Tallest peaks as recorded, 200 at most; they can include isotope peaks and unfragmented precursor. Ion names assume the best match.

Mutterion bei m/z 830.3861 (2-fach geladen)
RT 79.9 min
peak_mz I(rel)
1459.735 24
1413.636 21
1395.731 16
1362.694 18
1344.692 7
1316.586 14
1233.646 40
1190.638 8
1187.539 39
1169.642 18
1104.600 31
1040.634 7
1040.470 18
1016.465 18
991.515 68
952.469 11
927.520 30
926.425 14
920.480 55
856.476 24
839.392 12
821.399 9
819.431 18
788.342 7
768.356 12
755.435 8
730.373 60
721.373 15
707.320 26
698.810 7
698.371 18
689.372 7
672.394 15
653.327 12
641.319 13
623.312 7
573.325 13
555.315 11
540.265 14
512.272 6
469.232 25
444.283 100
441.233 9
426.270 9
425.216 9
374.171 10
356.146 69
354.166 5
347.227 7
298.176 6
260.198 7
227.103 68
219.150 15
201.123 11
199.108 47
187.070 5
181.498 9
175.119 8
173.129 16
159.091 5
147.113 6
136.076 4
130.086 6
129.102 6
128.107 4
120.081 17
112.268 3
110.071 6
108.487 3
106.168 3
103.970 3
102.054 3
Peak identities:
1187.539	y10
707.320	y12^2
1413.636	y12
1040.470	y9
120.081	immonium F
219.150	a2
1316.586	y11
926.425	y8
653.327	y5
768.356	y6
839.392	y7
425.216	y3
175.119	y1
698.810	y12-NH3^2
136.076	immonium Y
102.054	immonium E
Top hit: VFPEFNSADIDSYR
Estimated confidence: 0.99
Molecular formula: C75H106N18O25
Theoretical neutral mass: 1658.7577 Da
Bond coverage: 10 of 13
Source protein: DnaJ domain-containing protein (TGME49_315690, A0A125YK84)
Residues: 128-141
Taxon: Toxoplasma gondii
Precursor neutral mass: 1658.758 Da
Another precursor seems to contribute: VTPEELATM[Oxidation]VEPSLK [z=2] - y1 147.113, b2 201.123, y2 260.198, b3 298.176, y4 444.283, y5 573.325, y6 672.394, y7 819.431, y8 920.480, y9 991.515, y10 1104.600, y11 1233.646, y12 1362.694, y13 1459.735

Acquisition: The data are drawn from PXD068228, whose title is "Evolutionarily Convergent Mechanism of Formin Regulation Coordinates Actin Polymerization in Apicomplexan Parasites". Organism: Toxoplasma gondii ME49. The sample: strain: ME49; extract: in-gel tryptic digest. enzyme=trypsin. The experiment used Orbitrap Eclipse as its mass spectrometer.